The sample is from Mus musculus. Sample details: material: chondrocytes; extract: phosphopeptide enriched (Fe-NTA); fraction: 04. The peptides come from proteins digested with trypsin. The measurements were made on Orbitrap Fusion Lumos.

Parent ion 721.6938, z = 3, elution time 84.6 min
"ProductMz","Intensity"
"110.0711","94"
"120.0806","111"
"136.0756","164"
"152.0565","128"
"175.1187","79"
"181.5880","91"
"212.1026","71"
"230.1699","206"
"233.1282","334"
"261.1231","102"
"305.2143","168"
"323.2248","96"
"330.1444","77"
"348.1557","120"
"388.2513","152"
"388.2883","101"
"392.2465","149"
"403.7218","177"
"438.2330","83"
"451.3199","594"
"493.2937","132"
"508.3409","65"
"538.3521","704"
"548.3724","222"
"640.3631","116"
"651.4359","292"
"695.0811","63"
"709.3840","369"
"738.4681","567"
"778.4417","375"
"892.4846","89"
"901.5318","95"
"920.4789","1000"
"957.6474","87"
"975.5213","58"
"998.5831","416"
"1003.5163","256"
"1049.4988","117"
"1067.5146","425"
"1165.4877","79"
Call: [TMTpro]-STFS[Phospho]PNM[Oxidation]PYSLSK[TMTpro] (99%)
Mods: a TMTpro tag on the N-terminus, phosphorylation on S4, oxidation on M7 and a TMTpro tag on K13
Molecular formula: C81[13C]14H150N17[15N]4O31PS
Calculated mass: 2162.0616 Da
Protein: AT-rich interactive domain-containing protein 4A (Arid4a, F8VPQ2)
Residues: 676-688
Residues the ladder does not order: S4-M7
Peaks accounted for: y1 +K[TMTpro] (451.3199), y2 +S (538.3521), y3 +L (651.4359), y4 +S (738.4681), y5 +Y (901.5318), y6 +P (998.5831), b1 +[TMTpro]-S (392.2465), b2 +T (493.2937), b3 +F (640.3631), b7 (1165.4877), b4-H3PO4 (709.3840), b6-H3PO4 (920.4789), b7-H3PO4 (1067.5146), int PN (212.1026), int PY-CO (233.1282), int PY (261.1231), int PYS-H2O (330.1444), int PYS (348.1557), immonium F (120.0806), immonium Y (136.0756), cleaved tag (305.2143)